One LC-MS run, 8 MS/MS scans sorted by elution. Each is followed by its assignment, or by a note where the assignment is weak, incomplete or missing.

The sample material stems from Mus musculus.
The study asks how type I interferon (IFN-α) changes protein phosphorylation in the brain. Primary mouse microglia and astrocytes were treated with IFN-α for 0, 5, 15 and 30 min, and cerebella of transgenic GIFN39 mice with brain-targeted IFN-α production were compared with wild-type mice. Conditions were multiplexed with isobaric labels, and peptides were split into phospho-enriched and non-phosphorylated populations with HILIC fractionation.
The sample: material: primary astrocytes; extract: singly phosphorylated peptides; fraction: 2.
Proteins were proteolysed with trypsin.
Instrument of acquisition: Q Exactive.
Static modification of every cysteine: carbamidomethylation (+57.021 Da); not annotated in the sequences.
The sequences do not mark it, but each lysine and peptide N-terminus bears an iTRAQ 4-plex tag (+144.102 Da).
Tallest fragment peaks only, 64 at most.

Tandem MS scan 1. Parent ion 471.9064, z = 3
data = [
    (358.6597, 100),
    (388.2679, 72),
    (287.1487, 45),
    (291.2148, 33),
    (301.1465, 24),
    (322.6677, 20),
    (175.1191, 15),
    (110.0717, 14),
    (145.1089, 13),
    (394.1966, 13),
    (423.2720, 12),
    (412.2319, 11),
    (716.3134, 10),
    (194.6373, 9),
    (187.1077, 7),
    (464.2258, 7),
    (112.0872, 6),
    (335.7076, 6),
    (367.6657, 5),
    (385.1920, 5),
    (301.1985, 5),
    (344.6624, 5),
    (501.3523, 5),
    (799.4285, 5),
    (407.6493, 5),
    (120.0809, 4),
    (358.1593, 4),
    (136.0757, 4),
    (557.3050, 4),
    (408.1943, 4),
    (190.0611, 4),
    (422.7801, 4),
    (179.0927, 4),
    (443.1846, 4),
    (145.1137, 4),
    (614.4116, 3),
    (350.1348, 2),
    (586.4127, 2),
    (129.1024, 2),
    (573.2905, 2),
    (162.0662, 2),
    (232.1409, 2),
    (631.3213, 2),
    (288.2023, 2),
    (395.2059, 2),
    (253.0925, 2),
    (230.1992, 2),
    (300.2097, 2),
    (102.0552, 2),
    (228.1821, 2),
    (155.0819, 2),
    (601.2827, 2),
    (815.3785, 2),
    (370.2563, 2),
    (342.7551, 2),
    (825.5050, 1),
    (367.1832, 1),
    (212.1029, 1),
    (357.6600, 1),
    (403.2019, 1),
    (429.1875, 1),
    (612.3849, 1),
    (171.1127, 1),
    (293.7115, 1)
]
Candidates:
1. SYS(ph)HDVLPK (confident)
Mods: phosphorylation on S3
Calculated monoisotopic mass: 1412.6945 Da
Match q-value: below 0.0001
Source protein: GRB2-associated-binding protein 1 (Gab1, Q9QYY0)
Peak assignments: y1+ (291.21); y2+ (388.27); y2++ (194.64); y3+ (501.35); b1+ (232.14); b2+ (395.21); b4++ (350.13); b5++ (407.65); y2-H2O+ (370.26); b3-H3PO4+ (464.23); b4-H3PO4+ (601.28); b4-H3PO4++ (301.15); b5-H3PO4+ (716.31); b5-H3PO4++ (358.66); b6-H3PO4+ (815.38); b6-H3PO4++ (408.19); internal HD (253.09); immonium H (110.07); immonium Y (136.08); whole tag (145.11)

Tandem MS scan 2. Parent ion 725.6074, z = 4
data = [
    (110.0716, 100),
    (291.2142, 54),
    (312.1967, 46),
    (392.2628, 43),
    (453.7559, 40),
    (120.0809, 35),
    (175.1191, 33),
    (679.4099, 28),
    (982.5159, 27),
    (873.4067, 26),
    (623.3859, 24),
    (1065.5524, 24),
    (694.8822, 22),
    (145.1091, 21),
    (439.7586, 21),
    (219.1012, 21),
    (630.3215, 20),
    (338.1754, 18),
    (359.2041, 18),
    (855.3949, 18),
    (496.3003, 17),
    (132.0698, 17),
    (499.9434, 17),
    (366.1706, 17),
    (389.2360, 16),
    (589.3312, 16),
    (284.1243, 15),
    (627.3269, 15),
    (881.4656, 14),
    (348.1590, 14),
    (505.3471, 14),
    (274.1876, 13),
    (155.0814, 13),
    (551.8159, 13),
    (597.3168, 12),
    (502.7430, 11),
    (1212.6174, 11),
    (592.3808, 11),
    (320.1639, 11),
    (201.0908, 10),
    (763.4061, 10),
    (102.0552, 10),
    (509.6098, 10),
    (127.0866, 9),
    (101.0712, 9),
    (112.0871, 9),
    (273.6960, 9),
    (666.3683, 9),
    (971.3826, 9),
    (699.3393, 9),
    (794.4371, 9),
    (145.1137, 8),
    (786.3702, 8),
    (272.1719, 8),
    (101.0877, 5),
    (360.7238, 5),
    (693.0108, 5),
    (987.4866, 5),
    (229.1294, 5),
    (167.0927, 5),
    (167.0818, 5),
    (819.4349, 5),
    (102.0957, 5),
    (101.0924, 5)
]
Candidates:
1. KHS(ph)PGEITGPGGHFM(ox)TSDSSLTK (confident)
Mods: phosphorylation on S3 and oxidation on M15
Calculated monoisotopic mass: 2898.3948 Da
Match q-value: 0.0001
Source protein: Microtubule-associated protein 1A (Map1a, Q9QYR6)
Peak assignments: y1+ (291.21); y2+ (392.26); y3+ (505.35); y4+ (592.38); y5+ (679.41); y6+ (794.44); y7+ (881.47); y8+ (982.52); b6++ (502.74); y1-NH3+ (274.19); y9-CH4SO+ (1065.55); y10-CH4SO+ (1212.62); b3-H3PO4+ (623.39); b3-H3PO4++ (312.20); b4-H3PO4++ (360.72); b5-H3PO4++ (389.24); b6-H3PO4++ (453.76); b9-H3PO4++ (589.33); b11-H3PO4++ (666.37); b12-H3PO4++ (694.88); b13-H3PO4++ (763.41); internal PG-CO (127.09); internal PG (155.08); internal PGE (284.12); immonium E (102.06); immonium H (110.07); immonium F (120.08); whole tag (145.11)

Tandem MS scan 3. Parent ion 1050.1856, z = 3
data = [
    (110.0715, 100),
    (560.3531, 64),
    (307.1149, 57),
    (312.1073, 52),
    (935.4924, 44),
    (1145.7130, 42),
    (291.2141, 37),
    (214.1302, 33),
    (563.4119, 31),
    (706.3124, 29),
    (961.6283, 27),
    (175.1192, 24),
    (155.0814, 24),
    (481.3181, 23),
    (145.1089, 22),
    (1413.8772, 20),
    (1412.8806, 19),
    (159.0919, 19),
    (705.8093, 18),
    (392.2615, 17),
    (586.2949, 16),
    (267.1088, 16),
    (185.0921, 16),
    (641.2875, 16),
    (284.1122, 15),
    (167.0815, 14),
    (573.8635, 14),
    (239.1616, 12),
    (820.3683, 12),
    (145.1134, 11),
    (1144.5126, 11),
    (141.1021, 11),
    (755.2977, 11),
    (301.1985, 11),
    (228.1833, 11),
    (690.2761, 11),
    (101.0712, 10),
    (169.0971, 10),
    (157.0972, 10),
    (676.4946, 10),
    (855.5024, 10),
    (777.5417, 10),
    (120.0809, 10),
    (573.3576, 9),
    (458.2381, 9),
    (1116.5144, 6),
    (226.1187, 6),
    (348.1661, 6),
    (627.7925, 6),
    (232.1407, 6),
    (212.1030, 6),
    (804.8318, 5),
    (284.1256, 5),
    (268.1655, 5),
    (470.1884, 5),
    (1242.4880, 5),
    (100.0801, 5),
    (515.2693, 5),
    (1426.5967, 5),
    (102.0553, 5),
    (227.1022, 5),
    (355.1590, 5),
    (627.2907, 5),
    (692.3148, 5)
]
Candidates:
1. S(ph)PGSGSQSSGWHEVEPGLPSPSTLKK (fairly confident)
Mods: phosphorylation on S1
Calculated monoisotopic mass: 3147.5603 Da
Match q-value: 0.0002
Source protein: Nuclear factor 1 A-type (Nfia, Q02780)
Peak assignments: y1+ (291.21); y2+ (563.41); y3+ (676.49); y4+ (777.54); y6+ (961.63); y6++ (481.32); y8+ (1145.71); y8++ (573.36); y11+ (1412.88); b1+ (312.11); b11+ (1242.49); b12++ (690.28); b11-H3PO4+ (1144.51); b12-H3PO4++ (641.29); b13-H3PO4++ (705.81); a1+ (284.11); internal PG (155.08); internal PS-CO (157.10); internal PS-H2O (167.08); internal PS (185.09); internal EP (227.10); internal HE (267.11); internal PGL (268.17); internal EPG (284.13); immonium Q (101.07); immonium E (102.06); immonium H (110.07); immonium W (159.09); whole tag (145.11); b13-H3PO4++ isotope (706.31); y11+ isotope (1413.88)

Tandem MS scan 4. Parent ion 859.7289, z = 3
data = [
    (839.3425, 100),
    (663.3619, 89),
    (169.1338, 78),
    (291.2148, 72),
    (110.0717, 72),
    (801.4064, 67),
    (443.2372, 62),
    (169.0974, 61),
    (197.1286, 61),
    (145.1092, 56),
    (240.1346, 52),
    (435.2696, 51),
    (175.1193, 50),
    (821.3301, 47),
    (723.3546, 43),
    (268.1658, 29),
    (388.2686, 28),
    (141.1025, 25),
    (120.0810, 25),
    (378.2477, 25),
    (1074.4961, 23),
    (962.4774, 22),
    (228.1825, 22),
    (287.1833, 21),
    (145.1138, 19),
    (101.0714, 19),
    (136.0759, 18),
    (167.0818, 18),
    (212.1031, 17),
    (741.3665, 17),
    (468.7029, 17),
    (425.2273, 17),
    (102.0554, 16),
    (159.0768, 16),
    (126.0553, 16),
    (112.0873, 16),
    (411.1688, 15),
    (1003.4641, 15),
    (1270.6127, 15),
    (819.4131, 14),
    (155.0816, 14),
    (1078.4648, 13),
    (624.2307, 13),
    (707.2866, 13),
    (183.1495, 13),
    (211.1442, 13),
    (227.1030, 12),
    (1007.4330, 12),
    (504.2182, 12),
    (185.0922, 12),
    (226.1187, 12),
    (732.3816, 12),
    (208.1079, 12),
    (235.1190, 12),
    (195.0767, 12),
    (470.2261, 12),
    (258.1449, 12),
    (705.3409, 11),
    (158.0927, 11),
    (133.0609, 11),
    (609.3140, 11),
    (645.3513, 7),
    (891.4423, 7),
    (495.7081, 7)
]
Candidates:
1. AASS(ph)PSNPAALPVASDSS(ph)PMGSK (leaning)
2. AAS(ph)SPSNPAALPVASDSS(ph)PMGSK (doubtful)
Same sequence; the site is what is uncertain.
Source protein: Retinoic acid-induced protein 1 (Rai1, Q61818)
Peak assignments (top candidate): y1+ (291.21); y2+ (378.25); y3+ (435.27); y5+ (663.36); b2+ (287.18); b7+ (839.34); b9+ (1007.43); b10+ (1078.46); y5-H2O+ (645.35); y6-H3PO4+ (732.38); y7-H3PO4+ (819.41); b4-H3PO4+ (443.24); b6-H2O+ (707.29); b7-H3PO4+ (741.37); b7-H2O+ (821.33); internal PAA (240.13); internal VAS (258.14); internal PVA (268.17); internal PVASD (470.23); whole tag (145.11)

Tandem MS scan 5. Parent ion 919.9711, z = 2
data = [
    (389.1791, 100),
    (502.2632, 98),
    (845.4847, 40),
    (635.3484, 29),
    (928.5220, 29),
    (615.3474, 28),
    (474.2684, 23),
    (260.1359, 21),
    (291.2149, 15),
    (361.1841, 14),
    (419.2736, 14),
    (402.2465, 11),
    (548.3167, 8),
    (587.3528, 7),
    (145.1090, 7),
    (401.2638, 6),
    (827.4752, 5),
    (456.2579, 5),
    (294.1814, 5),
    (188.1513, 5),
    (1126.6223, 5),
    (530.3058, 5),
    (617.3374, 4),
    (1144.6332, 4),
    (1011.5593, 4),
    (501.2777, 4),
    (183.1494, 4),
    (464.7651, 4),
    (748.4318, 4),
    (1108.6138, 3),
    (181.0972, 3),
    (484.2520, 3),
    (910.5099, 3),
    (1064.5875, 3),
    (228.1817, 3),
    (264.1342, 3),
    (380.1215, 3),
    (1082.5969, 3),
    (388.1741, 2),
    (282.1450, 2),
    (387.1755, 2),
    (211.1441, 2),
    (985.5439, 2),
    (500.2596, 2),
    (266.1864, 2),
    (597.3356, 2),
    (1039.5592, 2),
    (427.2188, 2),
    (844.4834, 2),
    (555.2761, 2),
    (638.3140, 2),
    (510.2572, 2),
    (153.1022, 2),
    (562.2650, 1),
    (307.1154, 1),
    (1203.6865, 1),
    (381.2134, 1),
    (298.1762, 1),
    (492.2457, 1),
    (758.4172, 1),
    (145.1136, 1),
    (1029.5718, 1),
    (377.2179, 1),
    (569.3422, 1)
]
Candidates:
1. DEILPTT(ph)PISEQK (confident)
Mods: phosphorylation on T7
Calculated monoisotopic mass: 1837.9318 Da
Source protein: Small ribosomal subunit protein uS3 (Rps3, P62908)
Peak assignments: y1+ (291.21); y2+ (419.27); y3+ (548.32); y4+ (635.35); y5+ (748.43); y6+ (845.48); b1+ (260.14); b2+ (389.18); b3+ (502.26); b4+ (615.35); y2-H2O+ (401.26); y2-NH3+ (402.25); y3-H2O+ (530.31); y4-H2O+ (617.34); y6-H2O+ (827.48); y7-H3PO4+ (928.52); y7-H3PO4++ (464.77); y8-H3PO4+ (1029.57); y8-H2O++ (555.28); y9-H3PO4+ (1126.62); b3-H2O+ (484.25); b4-H2O+ (597.34); a2+ (361.18); a3+ (474.27); a4+ (587.35); internal LP-CO (183.15); internal LP (211.14); internal PIS (298.18); internal PTT(ph) (380.12); internal PISE (427.22); whole tag (145.11)

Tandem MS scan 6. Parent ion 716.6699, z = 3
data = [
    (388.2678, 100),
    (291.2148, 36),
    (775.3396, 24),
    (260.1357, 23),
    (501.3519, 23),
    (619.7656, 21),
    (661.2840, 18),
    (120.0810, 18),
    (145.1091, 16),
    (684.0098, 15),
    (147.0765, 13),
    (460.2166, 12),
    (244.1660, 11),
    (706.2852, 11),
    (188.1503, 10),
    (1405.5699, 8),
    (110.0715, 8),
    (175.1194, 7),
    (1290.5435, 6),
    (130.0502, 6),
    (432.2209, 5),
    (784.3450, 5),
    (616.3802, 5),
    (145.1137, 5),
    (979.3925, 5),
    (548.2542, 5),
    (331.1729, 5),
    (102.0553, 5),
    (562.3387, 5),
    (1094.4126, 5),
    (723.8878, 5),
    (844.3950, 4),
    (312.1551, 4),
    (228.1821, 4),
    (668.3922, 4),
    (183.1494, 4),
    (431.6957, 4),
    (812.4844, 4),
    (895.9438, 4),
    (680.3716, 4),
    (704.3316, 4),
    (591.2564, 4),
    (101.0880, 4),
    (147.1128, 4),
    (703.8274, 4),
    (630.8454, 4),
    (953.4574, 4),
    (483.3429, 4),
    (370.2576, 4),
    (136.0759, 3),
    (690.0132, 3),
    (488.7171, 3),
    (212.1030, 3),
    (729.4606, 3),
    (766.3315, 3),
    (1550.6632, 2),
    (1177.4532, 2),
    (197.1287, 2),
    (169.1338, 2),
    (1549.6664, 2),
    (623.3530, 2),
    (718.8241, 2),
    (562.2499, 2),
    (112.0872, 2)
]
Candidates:
1. DAEMDRNFDT(ph)LDLPK (confident)
Mods: phosphorylation on T10
Calculated monoisotopic mass: 2146.9850 Da
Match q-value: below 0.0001
Source protein: Splicing regulator ARVCF (Arvcf, P98203)
Peak assignments: y1+ (291.21); y2+ (388.27); y3+ (501.35); y4+ (616.38); y5+ (729.46); b1+ (260.14); b2+ (331.17); b3+ (460.22); b4+ (591.26); b5+ (706.29); b6++ (431.70); b7++ (488.72); b8++ (562.25); b9++ (619.77); y2-H2O+ (370.26); y3-H2O+ (483.34); y14-H3PO4++ (895.94); b10-H3PO4++ (661.28); b12-H3PO4+ (1549.67); b12-H3PO4++ (775.34); a3+ (432.22); parent-H3PO4+++ (684.01); immonium E (102.06); immonium R-NH3 (112.09); immonium F (120.08); whole tag (145.11); b12-H3PO4+ isotope (1550.66)

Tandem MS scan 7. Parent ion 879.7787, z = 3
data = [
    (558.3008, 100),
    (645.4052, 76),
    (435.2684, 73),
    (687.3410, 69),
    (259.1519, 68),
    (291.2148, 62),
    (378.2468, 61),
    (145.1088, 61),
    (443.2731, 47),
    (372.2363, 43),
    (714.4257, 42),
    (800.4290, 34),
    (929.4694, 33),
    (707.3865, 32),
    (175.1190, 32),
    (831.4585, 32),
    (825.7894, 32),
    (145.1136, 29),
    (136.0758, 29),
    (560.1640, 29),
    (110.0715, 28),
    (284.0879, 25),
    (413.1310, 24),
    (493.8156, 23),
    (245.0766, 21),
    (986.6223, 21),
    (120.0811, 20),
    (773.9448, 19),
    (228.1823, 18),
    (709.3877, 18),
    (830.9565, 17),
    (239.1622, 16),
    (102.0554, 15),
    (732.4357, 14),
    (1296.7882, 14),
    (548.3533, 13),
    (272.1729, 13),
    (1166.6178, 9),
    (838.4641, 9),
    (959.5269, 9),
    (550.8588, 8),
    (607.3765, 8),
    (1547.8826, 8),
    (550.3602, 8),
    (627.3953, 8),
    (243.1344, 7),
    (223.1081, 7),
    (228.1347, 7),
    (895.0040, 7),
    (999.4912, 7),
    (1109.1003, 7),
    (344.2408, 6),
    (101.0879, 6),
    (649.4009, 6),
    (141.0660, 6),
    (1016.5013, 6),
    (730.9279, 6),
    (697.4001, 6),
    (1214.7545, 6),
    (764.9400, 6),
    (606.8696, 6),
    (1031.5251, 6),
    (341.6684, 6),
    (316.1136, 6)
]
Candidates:
1. NLADEIESYM(ox)NLKS(ph)PLGSK (confident)
Mods: oxidation on M10 and phosphorylation on S14
Calculated monoisotopic mass: 2636.3134 Da
Source protein: DENN domain-containing protein 4C (Dennd4c, A6H8H2)
Peak assignments: y1+ (291.21); y2+ (378.25); y3+ (435.27); y4+ (548.35); y5+ (645.41); b1+ (259.15); b2+ (372.24); b3+ (443.27); b4+ (558.30); b5+ (687.34); b6+ (800.43); b7+ (929.47); b8+ (1016.50); y5-H2O+ (627.40); y6-H3PO4+ (714.43); y7-H3PO4+ (986.62); y7-H3PO4++ (493.82); y8-H3PO4++ (550.36); y9-H3PO4++ (607.38); a2+ (344.24); internal NL (228.13); internal EI (243.13); internal DE (245.08); internal ADE (316.11); immonium E (102.06); immonium Y (136.08); whole tag (145.11); y8-H3PO4++ isotope (550.86)

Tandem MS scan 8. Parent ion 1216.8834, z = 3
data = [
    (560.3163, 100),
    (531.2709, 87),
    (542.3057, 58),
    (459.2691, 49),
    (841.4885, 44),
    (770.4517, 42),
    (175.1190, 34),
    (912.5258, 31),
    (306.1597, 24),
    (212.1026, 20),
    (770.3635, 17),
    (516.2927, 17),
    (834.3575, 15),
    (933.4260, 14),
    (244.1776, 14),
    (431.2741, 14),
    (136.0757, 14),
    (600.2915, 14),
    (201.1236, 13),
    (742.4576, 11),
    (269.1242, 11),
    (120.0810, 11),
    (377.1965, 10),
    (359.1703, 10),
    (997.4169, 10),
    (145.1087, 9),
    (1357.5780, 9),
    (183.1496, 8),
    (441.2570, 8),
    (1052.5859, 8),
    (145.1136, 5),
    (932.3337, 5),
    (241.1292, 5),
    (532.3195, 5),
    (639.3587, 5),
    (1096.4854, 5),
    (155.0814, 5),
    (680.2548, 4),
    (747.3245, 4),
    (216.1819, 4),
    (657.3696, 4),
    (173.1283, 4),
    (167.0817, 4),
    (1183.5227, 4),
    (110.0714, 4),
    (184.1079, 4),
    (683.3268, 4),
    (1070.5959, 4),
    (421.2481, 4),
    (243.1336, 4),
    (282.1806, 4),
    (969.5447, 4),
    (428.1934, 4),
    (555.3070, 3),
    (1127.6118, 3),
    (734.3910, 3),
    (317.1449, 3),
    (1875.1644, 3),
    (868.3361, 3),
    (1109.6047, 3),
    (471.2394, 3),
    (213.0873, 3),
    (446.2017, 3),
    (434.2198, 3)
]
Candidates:
1. VSQTPIAAGTGPNFSLSDLESSSYYSM(ox)S(ph)PGAMR (confident)
Mods: oxidation on M27 and phosphorylation on S28
Calculated monoisotopic mass: 3647.6283 Da
Source protein: Nuclear factor 1 A-type (Nfia, Q02780)
Peak assignments: y1+ (175.12); y2+ (306.16); y3+ (377.20); y4+ (434.22); y5+ (531.27); y8+ (932.33); b1+ (244.18); b3+ (459.27); b4+ (560.32); b5+ (657.37); b6+ (770.45); b7+ (841.49); b8+ (912.53); b9+ (969.54); b10+ (1070.60); b11+ (1127.61); y6-H3PO4+ (600.29); y6-H2O+ (680.25); y7-H3PO4+ (747.32); y8-H3PO4+ (834.36); y8-CH4SO+ (868.34); y9-H3PO4+ (997.42); b3-H2O+ (441.26); b4-H2O+ (542.31); b5-H2O+ (639.36); b10-H2O+ (1052.59); b11-H2O+ (1109.60); a1+ (216.18); a3+ (431.27); a4+ (532.32); a6+ (742.46); internal GP (155.08); internal SL-CO (173.13); internal PN-CO (184.11); internal SL (201.12); internal PN (212.10); internal LE (243.13); internal GPN (269.12); internal PIA (282.18); internal SQT (317.14); internal PNF (359.17); internal PNFS (446.20); immonium F (120.08); immonium Y (136.08); whole tag (145.11)